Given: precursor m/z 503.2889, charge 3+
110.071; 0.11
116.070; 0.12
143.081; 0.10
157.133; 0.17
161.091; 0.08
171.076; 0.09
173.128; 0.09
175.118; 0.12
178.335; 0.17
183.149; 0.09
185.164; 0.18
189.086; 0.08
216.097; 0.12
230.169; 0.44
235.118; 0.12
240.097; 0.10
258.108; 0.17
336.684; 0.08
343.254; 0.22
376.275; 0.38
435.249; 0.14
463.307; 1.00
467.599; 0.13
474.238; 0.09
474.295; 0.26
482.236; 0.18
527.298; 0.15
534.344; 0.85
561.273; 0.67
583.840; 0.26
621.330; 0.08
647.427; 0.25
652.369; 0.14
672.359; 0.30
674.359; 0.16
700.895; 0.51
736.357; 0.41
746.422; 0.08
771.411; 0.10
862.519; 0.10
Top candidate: STSLASVSQLASK(+229.16)
Est. probability: 99%
Calculated mass: 1506.8456 Da; Precursor error: -0.5 ppm; Bonds covered: 6 of 12; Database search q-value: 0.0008; Stretches of unproven order: S1-T2, S3-V7, S8-Q9
Ion assignments: y2 at 463.31, y3 at 534.34, cleaved tag at 230.17, y1 at 376.28, y4 at 647.43, b3-H2O at 258.11, y6 at 862.52, b2-H2O at 171.08, b2 at 189.09, a2 at 161.09

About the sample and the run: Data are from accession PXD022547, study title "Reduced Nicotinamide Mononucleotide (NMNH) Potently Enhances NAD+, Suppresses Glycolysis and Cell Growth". Sample organism: Homo sapiens. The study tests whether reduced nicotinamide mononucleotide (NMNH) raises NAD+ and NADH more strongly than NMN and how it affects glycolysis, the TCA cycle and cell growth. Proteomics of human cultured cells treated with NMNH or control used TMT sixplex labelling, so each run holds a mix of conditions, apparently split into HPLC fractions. Proteins were digested with trypsin. Mass spectrometer: Orbitrap Fusion Lumos. Fragmentation method: HCD.